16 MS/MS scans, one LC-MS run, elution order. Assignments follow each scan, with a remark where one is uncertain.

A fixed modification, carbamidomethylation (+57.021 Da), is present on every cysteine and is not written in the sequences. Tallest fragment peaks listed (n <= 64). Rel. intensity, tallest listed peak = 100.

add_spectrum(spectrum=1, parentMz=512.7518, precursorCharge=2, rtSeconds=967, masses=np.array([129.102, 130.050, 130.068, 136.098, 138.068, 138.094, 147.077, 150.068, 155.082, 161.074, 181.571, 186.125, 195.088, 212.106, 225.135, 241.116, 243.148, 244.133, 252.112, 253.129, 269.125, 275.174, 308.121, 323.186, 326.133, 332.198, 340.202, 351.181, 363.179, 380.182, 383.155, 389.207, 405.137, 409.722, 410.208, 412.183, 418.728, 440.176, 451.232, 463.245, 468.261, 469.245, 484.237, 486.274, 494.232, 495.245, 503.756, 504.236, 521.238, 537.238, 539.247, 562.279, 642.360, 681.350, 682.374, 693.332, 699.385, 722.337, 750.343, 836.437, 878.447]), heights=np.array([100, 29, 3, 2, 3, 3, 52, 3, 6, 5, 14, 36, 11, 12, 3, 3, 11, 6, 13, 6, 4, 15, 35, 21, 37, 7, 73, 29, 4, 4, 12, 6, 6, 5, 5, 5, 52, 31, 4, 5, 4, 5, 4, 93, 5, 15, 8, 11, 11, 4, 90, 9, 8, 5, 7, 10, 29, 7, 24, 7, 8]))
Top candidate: no peptide assigned

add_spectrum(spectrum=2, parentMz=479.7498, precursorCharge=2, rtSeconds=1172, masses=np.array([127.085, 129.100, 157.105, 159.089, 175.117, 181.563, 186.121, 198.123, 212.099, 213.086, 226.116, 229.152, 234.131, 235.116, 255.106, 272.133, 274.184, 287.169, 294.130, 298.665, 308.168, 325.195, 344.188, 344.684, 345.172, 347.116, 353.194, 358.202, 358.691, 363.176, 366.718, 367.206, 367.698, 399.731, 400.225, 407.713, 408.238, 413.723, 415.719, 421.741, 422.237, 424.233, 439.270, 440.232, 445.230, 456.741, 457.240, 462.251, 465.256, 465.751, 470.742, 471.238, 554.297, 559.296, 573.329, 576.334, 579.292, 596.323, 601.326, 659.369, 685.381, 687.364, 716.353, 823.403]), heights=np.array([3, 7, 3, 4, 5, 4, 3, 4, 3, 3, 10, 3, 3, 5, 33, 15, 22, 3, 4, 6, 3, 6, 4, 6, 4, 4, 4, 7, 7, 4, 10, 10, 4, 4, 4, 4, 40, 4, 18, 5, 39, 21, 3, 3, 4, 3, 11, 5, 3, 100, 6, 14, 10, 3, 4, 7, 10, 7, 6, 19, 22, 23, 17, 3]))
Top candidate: not identified

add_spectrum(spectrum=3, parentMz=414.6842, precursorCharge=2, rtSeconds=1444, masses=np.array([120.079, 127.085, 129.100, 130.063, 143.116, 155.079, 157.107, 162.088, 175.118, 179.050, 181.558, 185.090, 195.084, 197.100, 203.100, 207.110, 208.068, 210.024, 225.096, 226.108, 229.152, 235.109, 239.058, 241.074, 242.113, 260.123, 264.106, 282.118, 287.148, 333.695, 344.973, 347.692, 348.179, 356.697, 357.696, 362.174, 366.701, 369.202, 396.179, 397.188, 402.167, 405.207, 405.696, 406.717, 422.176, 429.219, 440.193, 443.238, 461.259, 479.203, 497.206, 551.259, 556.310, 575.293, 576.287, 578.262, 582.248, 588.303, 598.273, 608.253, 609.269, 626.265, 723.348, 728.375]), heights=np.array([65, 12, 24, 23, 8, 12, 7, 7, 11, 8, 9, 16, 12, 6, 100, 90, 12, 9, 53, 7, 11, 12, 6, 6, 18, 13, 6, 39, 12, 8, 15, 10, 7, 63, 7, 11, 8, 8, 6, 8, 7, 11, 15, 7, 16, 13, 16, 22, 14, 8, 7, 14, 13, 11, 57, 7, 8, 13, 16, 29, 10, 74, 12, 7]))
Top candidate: SHGWTGPS
Confidence: tentative, 50%
Runners-up: none of these (tentative, 50%)
Assigned peaks:
203.100 → y2
260.123 → y3
225.096 → b2
282.118 → b3
626.265 → b6
185.090 → y2-H2O
242.113 → y3-H2O
264.106 → b3-H2O
608.253 → b6-H2O
197.100 → a2
598.273 → a6

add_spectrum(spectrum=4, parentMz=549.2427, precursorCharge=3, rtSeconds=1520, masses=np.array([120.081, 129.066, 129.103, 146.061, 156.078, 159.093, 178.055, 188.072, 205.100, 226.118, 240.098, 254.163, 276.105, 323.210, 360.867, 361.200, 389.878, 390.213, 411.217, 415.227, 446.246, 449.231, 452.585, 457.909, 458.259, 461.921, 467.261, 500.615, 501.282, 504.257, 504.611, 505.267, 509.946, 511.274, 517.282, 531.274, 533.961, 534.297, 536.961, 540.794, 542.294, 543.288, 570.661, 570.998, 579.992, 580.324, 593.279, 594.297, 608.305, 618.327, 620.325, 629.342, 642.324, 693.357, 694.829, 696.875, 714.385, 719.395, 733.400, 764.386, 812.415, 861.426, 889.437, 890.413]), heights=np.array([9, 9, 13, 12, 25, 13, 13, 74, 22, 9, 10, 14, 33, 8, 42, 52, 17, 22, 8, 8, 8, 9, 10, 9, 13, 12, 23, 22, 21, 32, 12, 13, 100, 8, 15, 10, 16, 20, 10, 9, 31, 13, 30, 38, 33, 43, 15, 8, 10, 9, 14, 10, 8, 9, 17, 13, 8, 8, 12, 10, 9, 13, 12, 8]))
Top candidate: no confident match

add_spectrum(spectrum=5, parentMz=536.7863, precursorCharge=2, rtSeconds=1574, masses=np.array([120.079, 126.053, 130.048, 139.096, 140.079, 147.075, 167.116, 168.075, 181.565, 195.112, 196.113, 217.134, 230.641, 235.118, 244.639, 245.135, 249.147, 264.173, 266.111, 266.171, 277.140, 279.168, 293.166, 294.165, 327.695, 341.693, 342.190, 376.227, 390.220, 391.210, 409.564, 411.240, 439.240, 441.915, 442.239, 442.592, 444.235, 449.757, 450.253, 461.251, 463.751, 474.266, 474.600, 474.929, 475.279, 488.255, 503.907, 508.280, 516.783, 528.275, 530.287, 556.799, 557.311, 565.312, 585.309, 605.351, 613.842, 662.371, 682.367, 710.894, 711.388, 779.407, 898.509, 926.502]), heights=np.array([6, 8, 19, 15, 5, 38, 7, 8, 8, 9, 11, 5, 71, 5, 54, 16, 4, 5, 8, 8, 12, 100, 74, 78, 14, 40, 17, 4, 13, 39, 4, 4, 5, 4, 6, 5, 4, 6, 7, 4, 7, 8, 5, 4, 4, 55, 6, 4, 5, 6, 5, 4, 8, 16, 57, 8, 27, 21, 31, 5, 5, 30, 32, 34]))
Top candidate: RHPPPPPFQ
Confidence: fairly confident, 90%
Runners-up: nothing close
PTMs: none | Backbone bonds with an ion: 6 of 8 | Protein's organism: Homo sapiens
Assigned peaks:
147.075 → y1
488.255 → y4
585.309 → y5
779.407 → y7
294.165 → b2
244.639 → b4²⁺
293.166 → b5²⁺
682.367 → b6
341.693 → b6²⁺
390.220 → b7²⁺
926.502 → b8
463.751 → b8²⁺
130.048 → y1-NH3
277.140 → b2-NH3
266.171 → a2
898.509 → a8
528.275 → parent-NH3²⁺
195.112 → int PP
235.118 → int HP
120.079 → Imm-F

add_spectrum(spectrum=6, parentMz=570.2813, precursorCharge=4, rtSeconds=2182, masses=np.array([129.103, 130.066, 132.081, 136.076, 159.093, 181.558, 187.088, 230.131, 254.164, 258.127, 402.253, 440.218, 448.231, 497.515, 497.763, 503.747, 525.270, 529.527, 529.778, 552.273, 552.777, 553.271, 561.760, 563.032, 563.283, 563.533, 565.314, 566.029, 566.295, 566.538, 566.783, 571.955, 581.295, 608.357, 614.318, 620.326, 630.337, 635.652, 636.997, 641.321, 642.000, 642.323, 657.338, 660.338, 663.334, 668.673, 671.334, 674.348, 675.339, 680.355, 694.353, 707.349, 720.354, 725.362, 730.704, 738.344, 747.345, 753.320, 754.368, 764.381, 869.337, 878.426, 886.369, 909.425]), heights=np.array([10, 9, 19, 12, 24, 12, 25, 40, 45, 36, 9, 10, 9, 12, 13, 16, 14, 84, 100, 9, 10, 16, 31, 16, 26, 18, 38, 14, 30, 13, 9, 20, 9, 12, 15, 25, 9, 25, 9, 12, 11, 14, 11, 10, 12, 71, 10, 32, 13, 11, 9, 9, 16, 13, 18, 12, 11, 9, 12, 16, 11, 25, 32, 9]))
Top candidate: not identified

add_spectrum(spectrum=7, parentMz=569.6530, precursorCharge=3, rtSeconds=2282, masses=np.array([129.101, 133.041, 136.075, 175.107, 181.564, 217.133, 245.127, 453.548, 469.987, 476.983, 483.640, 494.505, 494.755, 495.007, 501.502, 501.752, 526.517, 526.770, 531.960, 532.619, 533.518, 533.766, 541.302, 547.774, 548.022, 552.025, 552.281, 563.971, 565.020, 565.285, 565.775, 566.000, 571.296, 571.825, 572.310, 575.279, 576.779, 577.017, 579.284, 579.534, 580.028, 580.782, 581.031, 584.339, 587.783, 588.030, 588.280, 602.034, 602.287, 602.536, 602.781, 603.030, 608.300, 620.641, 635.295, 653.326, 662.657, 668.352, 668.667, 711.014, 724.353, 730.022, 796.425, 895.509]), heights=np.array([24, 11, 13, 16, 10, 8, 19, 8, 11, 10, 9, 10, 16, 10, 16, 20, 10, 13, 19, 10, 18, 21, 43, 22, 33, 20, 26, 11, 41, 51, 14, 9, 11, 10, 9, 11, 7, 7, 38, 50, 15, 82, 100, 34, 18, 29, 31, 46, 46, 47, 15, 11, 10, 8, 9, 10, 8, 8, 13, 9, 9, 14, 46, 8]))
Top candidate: unidentified

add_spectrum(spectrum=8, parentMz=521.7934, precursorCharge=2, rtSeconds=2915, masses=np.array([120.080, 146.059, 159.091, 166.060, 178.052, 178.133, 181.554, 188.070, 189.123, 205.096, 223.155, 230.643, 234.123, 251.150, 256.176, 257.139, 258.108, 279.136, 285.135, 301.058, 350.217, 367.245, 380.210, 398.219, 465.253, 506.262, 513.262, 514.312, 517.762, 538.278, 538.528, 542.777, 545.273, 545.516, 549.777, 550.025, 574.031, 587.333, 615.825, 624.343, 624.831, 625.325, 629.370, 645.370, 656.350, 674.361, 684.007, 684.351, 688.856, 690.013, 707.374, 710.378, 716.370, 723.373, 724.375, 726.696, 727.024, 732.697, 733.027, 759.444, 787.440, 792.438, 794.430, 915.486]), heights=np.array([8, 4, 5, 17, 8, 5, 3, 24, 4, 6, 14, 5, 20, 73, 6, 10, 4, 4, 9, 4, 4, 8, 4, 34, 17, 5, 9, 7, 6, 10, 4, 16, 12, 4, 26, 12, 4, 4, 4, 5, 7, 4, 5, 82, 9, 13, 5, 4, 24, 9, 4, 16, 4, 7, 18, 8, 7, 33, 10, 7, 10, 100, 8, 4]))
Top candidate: LHFPLRPY
Confidence: fairly confident, 85%
Runners-up: none of these (doubtful, 15%)
PTMs: none | Backbone bonds with an ion: 4 of 7 | Protein's organism: Homo sapiens
Assigned peaks:
279.136 → y2
645.370 → y5
792.438 → y6
465.253 → y7²⁺
251.150 → b2
398.219 → b3
380.210 → b3-H2O
223.155 → a2
257.139 → int HF-CO
285.135 → int HF
367.245 → int PLR
514.312 → int FPLR
120.080 → Imm-F

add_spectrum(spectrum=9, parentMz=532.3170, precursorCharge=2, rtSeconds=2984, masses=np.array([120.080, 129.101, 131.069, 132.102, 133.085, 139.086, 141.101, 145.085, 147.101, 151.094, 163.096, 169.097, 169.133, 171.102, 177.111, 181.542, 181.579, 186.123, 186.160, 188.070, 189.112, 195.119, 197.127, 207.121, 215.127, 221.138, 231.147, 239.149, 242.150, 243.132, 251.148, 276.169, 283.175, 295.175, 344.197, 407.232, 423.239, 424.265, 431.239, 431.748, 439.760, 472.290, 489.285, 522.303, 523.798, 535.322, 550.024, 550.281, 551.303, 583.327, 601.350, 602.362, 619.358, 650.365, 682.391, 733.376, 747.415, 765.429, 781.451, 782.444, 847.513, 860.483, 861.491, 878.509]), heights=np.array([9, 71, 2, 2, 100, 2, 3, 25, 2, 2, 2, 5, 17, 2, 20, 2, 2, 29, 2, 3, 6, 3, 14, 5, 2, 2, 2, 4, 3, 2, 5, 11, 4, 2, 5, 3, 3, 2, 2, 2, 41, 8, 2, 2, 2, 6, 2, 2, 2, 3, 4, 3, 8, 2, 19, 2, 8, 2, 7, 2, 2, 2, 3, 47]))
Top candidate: GKPVFKFQL
Confidence: confident, 98%
Runners-up: nothing close
PTMs: none | Backbone bonds with an ion: 6 of 8 | Protein's organism: Homo sapiens
Assigned peaks:
132.102 → y1
407.232 → y3
535.322 → y4
682.391 → y5
781.451 → y6
878.509 → y7
439.760 → y7²⁺
186.123 → b2
283.175 → b3
242.150 → y2-H2O
243.132 → y2-NH3
861.491 → y7-NH3
431.239 → y7-NH3²⁺
169.097 → b2-NH3
523.798 → parent-NH3²⁺
344.197 → int PVF
423.239 → int FKF
472.290 → int KPVF
522.303 → int VFKF
619.358 → int PVFKF
747.415 → int PVFKFQ
120.080 → Imm-F

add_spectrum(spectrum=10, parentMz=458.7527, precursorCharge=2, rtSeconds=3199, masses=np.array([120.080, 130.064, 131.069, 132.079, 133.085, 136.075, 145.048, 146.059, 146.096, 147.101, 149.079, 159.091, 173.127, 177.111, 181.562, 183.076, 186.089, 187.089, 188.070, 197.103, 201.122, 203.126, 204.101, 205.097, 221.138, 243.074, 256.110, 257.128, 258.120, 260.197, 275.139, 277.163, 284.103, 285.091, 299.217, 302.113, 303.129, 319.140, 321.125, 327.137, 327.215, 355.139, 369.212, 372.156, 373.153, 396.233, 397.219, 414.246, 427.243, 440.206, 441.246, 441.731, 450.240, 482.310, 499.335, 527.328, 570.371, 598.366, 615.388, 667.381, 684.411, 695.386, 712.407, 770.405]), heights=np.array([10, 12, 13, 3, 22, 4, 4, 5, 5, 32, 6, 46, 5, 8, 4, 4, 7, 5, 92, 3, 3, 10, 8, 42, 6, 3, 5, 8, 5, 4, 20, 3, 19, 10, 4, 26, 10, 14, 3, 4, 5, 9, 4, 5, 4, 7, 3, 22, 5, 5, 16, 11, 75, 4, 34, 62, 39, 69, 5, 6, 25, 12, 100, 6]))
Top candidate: RGISLANW
Confidence: fairly confident, 95%
Runners-up: nothing close
PTMs: none | Backbone bonds with an ion: 5 of 7 | Protein's organism: Homo sapiens
Assigned peaks:
205.097 → y1
319.140 → y2
327.215 → b3
414.246 → b4
527.328 → b5
598.366 → b6
712.407 → b7
302.113 → y2-NH3
373.153 → y3-NH3
197.103 → b2-NH3
396.233 → b4-H2O
397.219 → b4-NH3
695.386 → b7-NH3
299.217 → a3
499.335 → a5
570.371 → a6
684.411 → a7
450.240 → parent-NH3²⁺
173.127 → int IS-CO
186.089 → int AN
201.122 → int IS
159.091 → Imm-W

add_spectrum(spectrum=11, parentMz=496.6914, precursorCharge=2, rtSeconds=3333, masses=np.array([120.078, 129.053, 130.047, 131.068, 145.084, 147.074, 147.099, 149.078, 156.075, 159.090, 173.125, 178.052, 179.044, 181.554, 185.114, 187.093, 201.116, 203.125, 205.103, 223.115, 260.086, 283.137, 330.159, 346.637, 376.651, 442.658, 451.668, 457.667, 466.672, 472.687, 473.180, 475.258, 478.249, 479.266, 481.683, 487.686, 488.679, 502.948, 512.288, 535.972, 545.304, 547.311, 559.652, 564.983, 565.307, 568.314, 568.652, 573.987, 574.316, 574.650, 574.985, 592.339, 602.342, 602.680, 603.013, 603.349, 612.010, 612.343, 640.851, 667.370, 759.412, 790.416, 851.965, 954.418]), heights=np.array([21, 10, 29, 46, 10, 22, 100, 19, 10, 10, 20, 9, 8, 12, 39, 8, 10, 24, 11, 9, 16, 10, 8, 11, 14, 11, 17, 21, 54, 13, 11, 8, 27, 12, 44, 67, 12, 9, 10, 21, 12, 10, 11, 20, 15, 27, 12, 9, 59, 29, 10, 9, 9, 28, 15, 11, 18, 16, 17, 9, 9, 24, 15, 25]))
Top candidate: no peptide assigned

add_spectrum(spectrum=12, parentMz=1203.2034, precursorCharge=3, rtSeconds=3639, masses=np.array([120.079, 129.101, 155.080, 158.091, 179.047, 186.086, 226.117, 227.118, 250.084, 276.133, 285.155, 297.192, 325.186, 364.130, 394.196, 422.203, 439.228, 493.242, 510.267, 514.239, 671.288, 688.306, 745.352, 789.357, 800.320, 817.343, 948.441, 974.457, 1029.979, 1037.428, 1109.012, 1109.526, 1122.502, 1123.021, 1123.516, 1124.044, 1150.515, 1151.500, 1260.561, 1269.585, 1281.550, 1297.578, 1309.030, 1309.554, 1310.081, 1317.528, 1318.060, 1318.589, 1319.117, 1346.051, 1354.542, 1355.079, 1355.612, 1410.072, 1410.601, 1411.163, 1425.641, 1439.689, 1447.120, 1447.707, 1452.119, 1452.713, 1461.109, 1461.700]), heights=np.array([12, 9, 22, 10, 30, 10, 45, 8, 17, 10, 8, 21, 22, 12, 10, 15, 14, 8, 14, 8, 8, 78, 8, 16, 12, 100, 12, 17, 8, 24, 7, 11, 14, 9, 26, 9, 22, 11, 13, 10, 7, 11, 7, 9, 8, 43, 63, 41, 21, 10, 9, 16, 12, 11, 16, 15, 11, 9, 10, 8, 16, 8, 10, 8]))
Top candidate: unassigned

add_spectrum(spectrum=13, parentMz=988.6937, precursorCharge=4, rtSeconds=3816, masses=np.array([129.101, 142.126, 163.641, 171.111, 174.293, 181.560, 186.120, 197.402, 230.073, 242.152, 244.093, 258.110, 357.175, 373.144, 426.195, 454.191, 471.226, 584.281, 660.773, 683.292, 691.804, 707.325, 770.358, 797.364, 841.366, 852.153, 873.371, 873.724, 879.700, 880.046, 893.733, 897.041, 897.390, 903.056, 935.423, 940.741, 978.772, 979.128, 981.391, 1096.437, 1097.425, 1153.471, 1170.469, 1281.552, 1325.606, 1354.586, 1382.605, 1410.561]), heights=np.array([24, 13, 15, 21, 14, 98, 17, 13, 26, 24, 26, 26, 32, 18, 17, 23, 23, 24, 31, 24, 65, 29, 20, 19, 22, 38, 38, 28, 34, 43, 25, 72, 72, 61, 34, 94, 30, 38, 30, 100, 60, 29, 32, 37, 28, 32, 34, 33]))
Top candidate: no peptide assigned

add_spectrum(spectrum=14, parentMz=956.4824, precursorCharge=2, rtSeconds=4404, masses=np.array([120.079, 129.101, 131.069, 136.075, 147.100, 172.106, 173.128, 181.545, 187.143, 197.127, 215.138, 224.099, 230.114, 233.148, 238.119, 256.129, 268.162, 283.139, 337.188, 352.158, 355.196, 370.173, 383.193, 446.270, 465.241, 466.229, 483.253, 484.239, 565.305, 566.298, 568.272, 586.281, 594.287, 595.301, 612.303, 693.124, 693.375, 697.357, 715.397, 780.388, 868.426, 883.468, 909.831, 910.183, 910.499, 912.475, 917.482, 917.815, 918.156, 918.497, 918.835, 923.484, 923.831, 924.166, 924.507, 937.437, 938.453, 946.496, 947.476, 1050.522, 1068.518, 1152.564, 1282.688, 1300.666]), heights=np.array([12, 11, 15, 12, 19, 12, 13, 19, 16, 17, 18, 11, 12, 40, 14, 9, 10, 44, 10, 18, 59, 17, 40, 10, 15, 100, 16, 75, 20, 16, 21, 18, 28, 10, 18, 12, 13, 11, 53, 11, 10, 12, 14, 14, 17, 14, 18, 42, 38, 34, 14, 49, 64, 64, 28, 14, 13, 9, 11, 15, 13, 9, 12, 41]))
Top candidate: (pyro)-QSALTQPASVSGSPGQSITI
Confidence: fairly confident, 90%
Runners-up: nothing close
PTMs: cyclisation to pyroglutamate on the N-terminus | Backbone bonds with an ion: 7 of 19
Assigned peaks:
233.148 → y2
715.397 → y7
946.496 → y10
1300.666 → y14
383.193 → b4
484.239 → b5
612.303 → b6
780.388 → b8
215.138 → y2-H2O
1282.688 → y14-H2O
466.229 → b5-H2O
594.287 → b6-H2O
355.196 → a4
947.476 → parent-H2O²⁺
238.119 → int PAS-H2O
256.129 → int PAS
283.139 → int PGQ
370.173 → int SPGQ
483.253 → int PGQSI

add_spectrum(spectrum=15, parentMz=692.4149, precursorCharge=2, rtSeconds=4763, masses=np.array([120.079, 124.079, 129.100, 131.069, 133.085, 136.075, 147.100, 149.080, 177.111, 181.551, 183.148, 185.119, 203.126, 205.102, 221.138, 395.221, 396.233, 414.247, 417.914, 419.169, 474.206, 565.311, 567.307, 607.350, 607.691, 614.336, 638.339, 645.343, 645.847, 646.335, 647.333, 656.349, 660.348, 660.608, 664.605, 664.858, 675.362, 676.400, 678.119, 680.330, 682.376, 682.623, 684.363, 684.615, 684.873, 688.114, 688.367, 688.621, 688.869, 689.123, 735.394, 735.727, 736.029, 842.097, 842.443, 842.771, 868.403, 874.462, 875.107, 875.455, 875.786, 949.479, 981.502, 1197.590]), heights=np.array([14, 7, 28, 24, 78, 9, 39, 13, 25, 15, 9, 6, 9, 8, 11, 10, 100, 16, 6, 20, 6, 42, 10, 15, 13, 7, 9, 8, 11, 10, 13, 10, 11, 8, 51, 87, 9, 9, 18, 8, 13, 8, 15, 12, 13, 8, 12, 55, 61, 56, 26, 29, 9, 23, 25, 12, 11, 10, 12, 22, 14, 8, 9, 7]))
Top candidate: none found

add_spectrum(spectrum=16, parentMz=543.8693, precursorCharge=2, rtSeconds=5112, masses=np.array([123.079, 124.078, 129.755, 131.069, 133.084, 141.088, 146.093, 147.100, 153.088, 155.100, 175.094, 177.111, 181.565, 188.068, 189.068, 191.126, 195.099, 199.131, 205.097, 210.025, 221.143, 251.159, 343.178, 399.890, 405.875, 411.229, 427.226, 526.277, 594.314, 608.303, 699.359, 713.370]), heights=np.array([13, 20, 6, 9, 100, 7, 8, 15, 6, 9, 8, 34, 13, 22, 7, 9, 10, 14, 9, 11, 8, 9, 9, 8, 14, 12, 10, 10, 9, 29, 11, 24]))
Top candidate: no peptide assigned

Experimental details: The sample derives from Homo sapiens. Conditions of this sample: material: tear fluid; extract: endogenous peptides (10 kDa filtrate). Sample preparation did not include digestion with a protease. Which instrument and fragmentation? Orbitrap Eclipse and HCD.